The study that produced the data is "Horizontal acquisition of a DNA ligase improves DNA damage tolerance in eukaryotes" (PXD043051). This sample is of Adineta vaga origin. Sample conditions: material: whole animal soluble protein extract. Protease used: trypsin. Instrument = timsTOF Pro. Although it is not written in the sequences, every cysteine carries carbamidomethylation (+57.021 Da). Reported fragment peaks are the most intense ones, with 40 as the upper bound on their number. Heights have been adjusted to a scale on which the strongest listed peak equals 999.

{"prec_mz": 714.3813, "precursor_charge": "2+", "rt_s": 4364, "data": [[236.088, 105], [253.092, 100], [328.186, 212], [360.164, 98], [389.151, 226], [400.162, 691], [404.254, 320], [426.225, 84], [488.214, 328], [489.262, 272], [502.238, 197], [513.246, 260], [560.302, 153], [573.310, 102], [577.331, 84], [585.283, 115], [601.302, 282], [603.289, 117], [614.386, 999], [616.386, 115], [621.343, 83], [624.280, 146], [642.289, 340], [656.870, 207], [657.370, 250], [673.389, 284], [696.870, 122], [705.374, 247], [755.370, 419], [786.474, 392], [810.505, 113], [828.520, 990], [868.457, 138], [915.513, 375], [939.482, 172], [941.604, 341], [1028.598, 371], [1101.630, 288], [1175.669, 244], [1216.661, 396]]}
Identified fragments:
mz,ion
489.262,y4
560.302,y5
673.389,y6
786.474,y7
915.513,y8
1028.598,y9
1175.669,y10
656.870,y11++
253.092,b2
400.162,b3
513.246,b4
642.289,b5
755.370,b6
868.457,b7
939.482,b8
624.280,b5-H2O
705.374,parent-H2O++
657.370,y11++ 13C
Top candidate: DHFLEIIANDIK
ID confidence: almost certain, 99%
Competing matches: none
Modifications: none | Precursor error: +1.7 ppm | Matched intensity: 47% | Bond coverage: 8 of 11 | Observed mass: 1426.748 Da | Residues whose order the peaks leave open: N9-K12
Another precursor seems to contribute: LVDCLLTPISIGK [z=2] - b3 328.186, y4 404.254, b4 488.214, b5 601.302, y6 614.386, y8 828.520, y9 941.604, y10 1101.630, y11 1216.661